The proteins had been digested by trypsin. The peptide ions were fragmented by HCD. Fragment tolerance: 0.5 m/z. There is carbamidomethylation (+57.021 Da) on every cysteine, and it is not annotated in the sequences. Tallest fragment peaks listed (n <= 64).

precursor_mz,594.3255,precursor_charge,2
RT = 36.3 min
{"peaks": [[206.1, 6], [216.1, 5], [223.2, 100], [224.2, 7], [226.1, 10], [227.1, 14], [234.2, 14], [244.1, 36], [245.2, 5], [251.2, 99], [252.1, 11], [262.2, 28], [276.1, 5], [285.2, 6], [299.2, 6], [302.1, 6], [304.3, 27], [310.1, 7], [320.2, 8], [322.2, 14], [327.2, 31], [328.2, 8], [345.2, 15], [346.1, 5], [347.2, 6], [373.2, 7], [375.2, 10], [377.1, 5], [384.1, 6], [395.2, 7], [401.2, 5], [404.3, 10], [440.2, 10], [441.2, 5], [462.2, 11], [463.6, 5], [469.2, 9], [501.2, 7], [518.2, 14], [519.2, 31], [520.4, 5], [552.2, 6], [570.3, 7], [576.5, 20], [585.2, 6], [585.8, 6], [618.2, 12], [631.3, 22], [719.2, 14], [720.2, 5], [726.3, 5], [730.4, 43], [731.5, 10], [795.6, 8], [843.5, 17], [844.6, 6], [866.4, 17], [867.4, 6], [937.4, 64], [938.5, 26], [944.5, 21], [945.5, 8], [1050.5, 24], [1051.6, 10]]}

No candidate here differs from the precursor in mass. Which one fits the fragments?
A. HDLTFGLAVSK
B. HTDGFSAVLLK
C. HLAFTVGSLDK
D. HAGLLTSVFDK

C, peptide HLAFTVGSLDK. Count the b and y ions that match: 3 for A, 2 for B, 17 for C and 4 for D.

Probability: 0.99
Marked peaks: 223.2 (a2), 244.1 (y2-H2O), 251.2 (b2), 262.2 (y2), 304.3 (b3-H2O), 322.2 (b3), 375.2 (y3), 462.2 (y4), 469.2 (b4), 501.2 (y5-H2O), 519.2 (y5), 520.4 (y5+i), 552.2 (b5-H2O), 570.3 (b5), 618.2 (y6), 719.2 (y7), 720.2 (y7+i), 726.3 (b7), 866.4 (y8), 867.4 (y8+i), 937.4 (y9), 938.5 (y9+i), 1050.5 (y10), 1051.6 (y10+i)